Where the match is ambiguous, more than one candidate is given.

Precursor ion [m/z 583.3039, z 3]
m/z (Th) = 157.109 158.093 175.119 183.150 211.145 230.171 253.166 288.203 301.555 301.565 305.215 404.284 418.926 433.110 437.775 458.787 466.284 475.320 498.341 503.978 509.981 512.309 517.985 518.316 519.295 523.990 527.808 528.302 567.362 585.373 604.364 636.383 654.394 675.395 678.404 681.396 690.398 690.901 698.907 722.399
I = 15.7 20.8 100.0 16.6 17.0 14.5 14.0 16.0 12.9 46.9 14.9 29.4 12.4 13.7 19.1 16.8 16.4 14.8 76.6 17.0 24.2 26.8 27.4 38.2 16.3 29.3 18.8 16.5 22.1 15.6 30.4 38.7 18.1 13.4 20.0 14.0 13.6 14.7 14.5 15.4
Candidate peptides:
1. [+304.2071]-VAERRS[+79.9663]S[+79.9663]PLLR, probability 0.99
Modifications: a TMTpro tag on the N-terminus, phosphorylation on S6 and phosphorylation on S7 | Elemental formula: C62[13C]7H125N21[15N]2O25P2 | Calculated mass: 1746.8868 Da | Precursor error: +1.8 ppm | Explained intensity: 38% | Bonds covered: 7 of 10 | Residues the ladder does not order: P8-L9
Fragment matches: 157.109 is y1-H2O; 158.093 is y1-NH3; 175.119 is y1; 288.203 is y2; 305.215 is whole tag; 404.284 is b1; 458.787 is b5++; 475.320 is b2; 498.341 is y4; 567.362 is y5-H3PO4; 604.364 is b3

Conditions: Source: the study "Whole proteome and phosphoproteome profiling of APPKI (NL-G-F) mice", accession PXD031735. The sample was sourced from Mus musculus. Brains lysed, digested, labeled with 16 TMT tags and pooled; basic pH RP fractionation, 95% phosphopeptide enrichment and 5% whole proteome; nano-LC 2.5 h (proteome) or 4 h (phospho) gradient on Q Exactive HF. Recorded for this sample: material: brain. Digestion: trypsin. These are HCD spectra acquired on Q Exactive HF.